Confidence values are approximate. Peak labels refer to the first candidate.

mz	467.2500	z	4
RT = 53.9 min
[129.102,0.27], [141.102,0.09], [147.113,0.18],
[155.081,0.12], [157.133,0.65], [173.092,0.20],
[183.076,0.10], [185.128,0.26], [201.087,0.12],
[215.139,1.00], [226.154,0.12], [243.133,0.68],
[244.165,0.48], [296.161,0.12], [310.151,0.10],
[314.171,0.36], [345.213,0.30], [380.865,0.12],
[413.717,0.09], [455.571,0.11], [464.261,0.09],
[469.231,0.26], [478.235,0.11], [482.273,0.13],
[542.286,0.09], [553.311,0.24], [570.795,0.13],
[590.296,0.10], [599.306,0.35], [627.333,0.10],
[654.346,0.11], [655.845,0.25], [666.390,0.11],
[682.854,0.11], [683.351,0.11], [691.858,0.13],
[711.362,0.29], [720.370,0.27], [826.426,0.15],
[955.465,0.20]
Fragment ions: 147.113 = y1 +K | 244.165 = y2 +P | 345.213 = y3 +T | 482.273 = y4 +H | 553.311 = y5 +A | 666.390 = y6 +L | 826.426 = y7 +C(+57.02) | 413.717 = y7(2+) | 955.465 = y8 +E | 478.235 = y8(2+) | 599.306 = y9(2+) +K(+114.04) | 655.845 = y10(2+) +L | 720.370 = y11(2+) +E | 243.133 = b2 +LE | 314.171 = b3 +A | 129.102 = y1-18 | 226.154 = y2-18 | 464.261 = y4-18 | 469.231 = y8-18(2+) | 590.296 = y9-18(2+) | 711.362 = y11-18(2+) | 296.161 = b3-18 | 215.139 = a2 | 157.133 = int(AL-28) | 173.092 = int(EA-28) | 183.076 = int(EA-18) | 185.128 = int(AL) | 201.087 = int(EA) | 310.151 = int(AHT)
Putative IDs:
1. LEALELK(+114.04)EC(+57.02)LAHTPK - secure, 99%
Molecular formula: C81H136N22O26S | Precursor error: -0.4 ppm | Species: Mus musculus | Neutral mass: 1864.971 Da | Residues whose order the peaks leave open: L1-E2

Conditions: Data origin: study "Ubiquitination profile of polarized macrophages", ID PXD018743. The sample analysed here came from Mus musculus. The sample: material: macrophages; treatment: vehicle (PBS); extract: K-ε-GG ubiquitin remnant peptide enrichment. Digestion enzyme: trypsin. The instrument in this experiment was Q Exactive; ions were fragmented by HCD.